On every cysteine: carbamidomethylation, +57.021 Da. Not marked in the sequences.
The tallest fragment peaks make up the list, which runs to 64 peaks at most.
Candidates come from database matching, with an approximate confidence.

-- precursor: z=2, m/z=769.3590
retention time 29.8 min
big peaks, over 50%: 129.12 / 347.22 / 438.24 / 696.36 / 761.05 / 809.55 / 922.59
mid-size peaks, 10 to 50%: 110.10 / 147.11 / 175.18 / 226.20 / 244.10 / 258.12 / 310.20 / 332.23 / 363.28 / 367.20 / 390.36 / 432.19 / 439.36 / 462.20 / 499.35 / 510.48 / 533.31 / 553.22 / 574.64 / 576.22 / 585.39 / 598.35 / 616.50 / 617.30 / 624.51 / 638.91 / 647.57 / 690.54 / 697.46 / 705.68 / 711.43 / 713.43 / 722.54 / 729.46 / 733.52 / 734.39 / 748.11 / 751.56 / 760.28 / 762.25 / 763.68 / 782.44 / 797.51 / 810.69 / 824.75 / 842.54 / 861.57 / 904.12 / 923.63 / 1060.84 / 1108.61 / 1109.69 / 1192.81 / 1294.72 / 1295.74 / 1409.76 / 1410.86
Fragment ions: y1+ at 175.18, b2-H2O+ at 226.20, b2+ at 244.10, y3+ at 347.22, y4+ at 462.20, y5+ at 533.31, b6-H2O+ at 598.35, b6+ at 616.50, y12-H2O++ at 638.91, y6+ at 696.36, y6+ iso1 at 697.46, y13++ at 705.68, b7-H2O+ at 711.43, b7+ at 729.46, p-H2O++ at 760.28, y7+ at 809.55, y7+ iso1 at 810.69, b8+ at 842.54, y8+ at 922.59, y8+ iso1 at 923.63, y10+ at 1108.61, y10+ iso1 at 1109.69, y12+ at 1294.72, y12+ iso1 at 1295.74, y13+ at 1409.76, y13+ iso1 at 1410.86
Leading candidate: KDGEGELIYAN[+0.9840]GDR
Confidence: confident
Modifications: deamidation on N11
Theoretical neutral mass: 1536.7056 Da
Precursor mass error: -1.4 ppm
Bonds covered: 10 of 13
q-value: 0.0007
Organism: Toxoplasma gondii
Precursor neutral mass: 1536.703 Da

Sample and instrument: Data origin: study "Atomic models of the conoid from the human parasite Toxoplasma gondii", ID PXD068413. Species: Toxoplasma gondii. The digestion used trypsin. Measurements were performed with Orbitrap Eclipse as the instrument. The fragment scans are low resolution (about ±0.5 m/z).